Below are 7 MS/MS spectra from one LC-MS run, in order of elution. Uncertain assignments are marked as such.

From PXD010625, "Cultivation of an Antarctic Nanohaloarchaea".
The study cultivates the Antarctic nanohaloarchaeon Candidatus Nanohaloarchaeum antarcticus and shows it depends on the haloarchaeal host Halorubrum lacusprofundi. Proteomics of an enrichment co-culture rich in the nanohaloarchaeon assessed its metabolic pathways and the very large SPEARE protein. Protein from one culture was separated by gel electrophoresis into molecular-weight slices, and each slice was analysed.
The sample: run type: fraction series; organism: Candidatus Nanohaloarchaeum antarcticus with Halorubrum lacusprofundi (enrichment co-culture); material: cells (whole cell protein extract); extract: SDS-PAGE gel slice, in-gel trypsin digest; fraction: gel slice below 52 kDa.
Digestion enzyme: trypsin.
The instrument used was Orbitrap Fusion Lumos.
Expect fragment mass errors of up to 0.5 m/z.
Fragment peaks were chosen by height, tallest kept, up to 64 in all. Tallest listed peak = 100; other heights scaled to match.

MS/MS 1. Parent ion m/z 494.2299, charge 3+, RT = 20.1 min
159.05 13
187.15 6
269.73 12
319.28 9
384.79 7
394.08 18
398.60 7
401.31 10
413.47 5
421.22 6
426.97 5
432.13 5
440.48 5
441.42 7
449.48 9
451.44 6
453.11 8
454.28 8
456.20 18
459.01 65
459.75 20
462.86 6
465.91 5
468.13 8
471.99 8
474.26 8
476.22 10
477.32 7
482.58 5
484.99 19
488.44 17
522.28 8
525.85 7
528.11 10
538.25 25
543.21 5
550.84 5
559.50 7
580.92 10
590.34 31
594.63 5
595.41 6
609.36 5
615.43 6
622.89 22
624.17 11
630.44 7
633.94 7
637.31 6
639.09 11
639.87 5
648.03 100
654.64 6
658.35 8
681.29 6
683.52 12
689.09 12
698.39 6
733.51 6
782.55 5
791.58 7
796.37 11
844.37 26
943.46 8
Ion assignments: {"y3": 401.31, "y4": 538.25, "y5": 637.31, "y5(2+)": 319.28, "y10(2+)": 590.34, "y10(3+)": 394.08, "y11(2+)": 648.03, "y12(2+)": 683.52, "y12(3+)": 456.20, "b2": 187.15, "b8": 844.37, "b9": 943.46, "a2": 159.05, "precursor-H2O(3+)": 488.44}
Peptide: DADAREGEVHRPE
P(correct): 95%
Other candidates: nothing close
Calculated mass: 1479.6702 Da | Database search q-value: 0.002 | Residues the ladder does not order: A4-E8, R11-E13

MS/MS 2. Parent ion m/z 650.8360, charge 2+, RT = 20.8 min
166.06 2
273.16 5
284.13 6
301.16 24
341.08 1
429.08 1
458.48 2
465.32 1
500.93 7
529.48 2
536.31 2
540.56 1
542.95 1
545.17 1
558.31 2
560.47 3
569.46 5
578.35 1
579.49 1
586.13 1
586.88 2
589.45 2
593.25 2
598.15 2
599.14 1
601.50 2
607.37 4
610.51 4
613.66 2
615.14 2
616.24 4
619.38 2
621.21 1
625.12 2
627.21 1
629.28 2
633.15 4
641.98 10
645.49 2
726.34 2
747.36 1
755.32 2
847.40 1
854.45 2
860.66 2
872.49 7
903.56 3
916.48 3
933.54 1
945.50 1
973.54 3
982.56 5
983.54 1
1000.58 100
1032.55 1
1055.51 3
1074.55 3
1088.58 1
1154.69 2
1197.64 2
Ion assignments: {"y8": 903.56, "y9": 1000.58, "y9(2+)": 500.93, "b2": 301.16, "b9": 1055.51, "y9-H2O": 982.56, "y10-H2O(2+)": 560.47, "b2-NH3": 284.13, "a2": 273.16, "precursor-H2O(2+)": 641.98}
Peptide: YHPGVTRDEVK
P(correct): 95%
Other candidates: nothing close
Calculated mass: 1299.6571 Da | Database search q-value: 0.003 | Residues the ladder does not order: Y1-H2, G4-E9, V10-K11

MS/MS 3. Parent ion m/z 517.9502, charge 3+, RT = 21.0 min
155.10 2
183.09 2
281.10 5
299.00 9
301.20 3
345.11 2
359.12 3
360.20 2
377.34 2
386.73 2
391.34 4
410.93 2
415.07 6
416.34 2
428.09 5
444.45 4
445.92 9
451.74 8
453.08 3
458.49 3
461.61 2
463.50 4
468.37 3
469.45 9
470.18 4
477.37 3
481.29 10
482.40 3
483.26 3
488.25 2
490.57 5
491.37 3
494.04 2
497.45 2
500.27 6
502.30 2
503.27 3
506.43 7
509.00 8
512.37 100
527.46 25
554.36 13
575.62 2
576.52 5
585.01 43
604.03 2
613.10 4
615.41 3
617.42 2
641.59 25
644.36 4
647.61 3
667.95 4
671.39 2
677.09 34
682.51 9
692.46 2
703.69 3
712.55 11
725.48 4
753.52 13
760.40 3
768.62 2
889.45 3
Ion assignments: {"y3": 301.20, "y5": 554.36, "y6": 682.51, "y7": 753.52, "y7(2+)": 377.34, "y8(2+)": 445.92, "y9(2+)": 527.46, "y10(2+)": 585.01, "y11(2+)": 641.59, "y12(2+)": 677.09, "y13(2+)": 712.55, "b5-H2O": 481.29, "b6-H2O": 644.36, "b13(3+) or y13-H2O(3+)": 469.45, "precursor-H2O(3+)": 512.37, "b5-H2O 13C": 482.40}
Peptide: QAALDYHAKPRPGK
P(correct): 99%
Other candidates: nothing close
Calculated mass: 1550.8318 Da | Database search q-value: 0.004 | Residues the ladder does not order: P10-R11, P12-K14

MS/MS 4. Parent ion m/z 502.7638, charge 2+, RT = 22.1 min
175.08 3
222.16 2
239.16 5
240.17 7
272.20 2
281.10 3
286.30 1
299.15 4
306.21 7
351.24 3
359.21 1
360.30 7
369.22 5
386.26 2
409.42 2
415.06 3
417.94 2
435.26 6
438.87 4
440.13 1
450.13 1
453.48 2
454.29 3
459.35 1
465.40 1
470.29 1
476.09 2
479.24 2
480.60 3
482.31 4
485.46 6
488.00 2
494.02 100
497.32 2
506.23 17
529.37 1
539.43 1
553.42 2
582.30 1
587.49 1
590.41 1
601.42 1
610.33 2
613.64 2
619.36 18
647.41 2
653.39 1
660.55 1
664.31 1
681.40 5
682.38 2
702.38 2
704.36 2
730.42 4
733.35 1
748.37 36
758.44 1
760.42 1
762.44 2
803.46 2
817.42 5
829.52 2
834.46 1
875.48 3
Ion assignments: {"y1": 175.08, "y2": 306.21, "y3": 435.26, "y4": 506.23, "y5": 619.36, "y6": 748.37, "y7(2+)": 438.87, "y6-H2O": 730.42, "b2-H2O": 239.16, "b2-NH3": 240.17, "b3-NH3": 369.22, "b4-NH3": 482.31, "b6-H2O": 681.40, "precursor-H2O(2+)": 494.02}
Peptide: QKELAEMR
P(correct): 99%
Other candidates: nothing close
Calculated mass: 1003.5121 Da | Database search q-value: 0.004 | Residues the ladder does not order: none

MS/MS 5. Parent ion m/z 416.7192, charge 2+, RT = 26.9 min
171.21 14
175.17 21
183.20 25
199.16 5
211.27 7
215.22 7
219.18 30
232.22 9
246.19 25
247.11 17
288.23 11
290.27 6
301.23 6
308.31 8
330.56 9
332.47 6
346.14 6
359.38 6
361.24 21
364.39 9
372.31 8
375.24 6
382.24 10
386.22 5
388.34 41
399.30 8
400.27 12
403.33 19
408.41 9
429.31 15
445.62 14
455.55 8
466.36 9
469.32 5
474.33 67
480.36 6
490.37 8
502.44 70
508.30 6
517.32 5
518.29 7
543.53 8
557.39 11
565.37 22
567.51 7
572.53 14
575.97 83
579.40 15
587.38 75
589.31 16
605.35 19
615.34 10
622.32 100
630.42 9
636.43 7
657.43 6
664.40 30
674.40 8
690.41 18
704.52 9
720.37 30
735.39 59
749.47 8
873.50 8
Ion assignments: -
Peptide: unidentified

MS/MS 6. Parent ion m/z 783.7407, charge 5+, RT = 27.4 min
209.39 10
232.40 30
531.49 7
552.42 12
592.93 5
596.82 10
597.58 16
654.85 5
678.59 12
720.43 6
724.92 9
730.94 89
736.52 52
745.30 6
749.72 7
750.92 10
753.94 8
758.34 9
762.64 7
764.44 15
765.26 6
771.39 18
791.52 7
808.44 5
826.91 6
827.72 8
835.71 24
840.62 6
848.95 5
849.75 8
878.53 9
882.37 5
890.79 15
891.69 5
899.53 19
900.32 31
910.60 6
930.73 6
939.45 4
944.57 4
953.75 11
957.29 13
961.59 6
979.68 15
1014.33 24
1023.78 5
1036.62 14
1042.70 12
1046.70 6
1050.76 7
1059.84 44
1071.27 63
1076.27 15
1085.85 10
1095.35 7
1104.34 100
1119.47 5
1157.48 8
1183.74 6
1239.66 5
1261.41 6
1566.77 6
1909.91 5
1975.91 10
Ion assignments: -
Peptide: unidentified

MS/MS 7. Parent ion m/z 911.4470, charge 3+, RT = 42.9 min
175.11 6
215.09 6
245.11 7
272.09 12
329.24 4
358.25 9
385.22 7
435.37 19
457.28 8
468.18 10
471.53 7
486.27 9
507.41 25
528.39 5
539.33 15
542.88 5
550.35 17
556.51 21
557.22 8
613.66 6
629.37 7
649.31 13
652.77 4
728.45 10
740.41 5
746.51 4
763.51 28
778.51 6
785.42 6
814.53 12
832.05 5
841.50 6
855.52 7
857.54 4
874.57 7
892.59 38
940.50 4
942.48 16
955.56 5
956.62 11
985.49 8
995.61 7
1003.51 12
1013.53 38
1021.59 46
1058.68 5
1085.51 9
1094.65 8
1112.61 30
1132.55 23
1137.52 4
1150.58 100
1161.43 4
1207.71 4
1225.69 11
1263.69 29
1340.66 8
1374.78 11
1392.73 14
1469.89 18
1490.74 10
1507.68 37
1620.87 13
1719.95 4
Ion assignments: -
Peptide: no peptide assigned